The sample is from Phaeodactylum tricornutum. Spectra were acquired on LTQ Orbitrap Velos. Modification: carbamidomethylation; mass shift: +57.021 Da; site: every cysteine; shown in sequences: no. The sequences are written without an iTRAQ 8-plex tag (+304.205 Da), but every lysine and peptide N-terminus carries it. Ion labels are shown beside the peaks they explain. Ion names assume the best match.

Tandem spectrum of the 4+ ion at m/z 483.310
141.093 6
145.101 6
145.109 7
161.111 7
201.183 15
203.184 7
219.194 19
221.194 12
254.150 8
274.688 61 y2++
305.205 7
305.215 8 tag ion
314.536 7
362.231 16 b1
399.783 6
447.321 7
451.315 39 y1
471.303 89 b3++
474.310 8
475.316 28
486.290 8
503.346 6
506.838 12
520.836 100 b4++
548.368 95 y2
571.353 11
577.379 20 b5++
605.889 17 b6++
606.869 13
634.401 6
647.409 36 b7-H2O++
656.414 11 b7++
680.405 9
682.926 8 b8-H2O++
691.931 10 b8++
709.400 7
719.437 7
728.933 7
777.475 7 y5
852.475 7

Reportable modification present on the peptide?
The answer is no.

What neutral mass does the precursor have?
Result 1929.211 Da; calc: (m/z − 1.00728) × 4.

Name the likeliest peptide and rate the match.
GFKVIGTAPK - confident, 99%

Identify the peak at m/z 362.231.
The annotation at m/z 362.231 is b1, which stands for the first residue (G), charge 1+.